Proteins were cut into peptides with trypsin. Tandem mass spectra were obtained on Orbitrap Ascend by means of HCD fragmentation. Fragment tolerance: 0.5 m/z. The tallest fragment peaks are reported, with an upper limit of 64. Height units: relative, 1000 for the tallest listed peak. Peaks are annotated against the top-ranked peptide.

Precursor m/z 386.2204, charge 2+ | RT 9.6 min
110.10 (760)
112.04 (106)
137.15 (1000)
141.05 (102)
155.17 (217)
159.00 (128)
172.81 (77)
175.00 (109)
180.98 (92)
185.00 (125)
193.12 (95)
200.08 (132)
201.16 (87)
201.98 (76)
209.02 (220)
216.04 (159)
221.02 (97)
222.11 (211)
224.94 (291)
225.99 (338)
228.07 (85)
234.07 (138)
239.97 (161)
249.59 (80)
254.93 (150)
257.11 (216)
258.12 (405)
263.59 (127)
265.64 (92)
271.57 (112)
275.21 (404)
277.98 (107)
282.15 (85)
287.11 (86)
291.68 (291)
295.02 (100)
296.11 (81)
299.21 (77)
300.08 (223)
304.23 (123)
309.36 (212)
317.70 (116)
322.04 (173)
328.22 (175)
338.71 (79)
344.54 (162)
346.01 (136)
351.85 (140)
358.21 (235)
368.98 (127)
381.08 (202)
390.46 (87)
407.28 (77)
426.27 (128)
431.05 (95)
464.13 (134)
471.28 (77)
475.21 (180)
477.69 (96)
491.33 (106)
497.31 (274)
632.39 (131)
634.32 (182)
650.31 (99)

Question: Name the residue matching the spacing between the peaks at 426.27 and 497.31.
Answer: The interval measures 71.04 and matches alanine (A), residue mass 71.04.

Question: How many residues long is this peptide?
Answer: Length: 7 residues.

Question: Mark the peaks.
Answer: {"y1 +K(+8)": 155.17, "y2 +A": 225.99, "y4 +IS": 426.27, "y5 +A": 497.31, "y5^2": 249.59, "y6 +H": 634.32, "b2 +HH": 275.21, "b3 +A": 346.01, "y1-H2O": 137.15, "b2-H2O": 257.11, "b3-H2O": 328.22}

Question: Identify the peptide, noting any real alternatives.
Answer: HHAISAK(+8) (confidence 98%)

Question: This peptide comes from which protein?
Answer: Calnexin (CANX, P27824), residues 128 to 134.

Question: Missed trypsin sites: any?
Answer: Missed cleavages: none.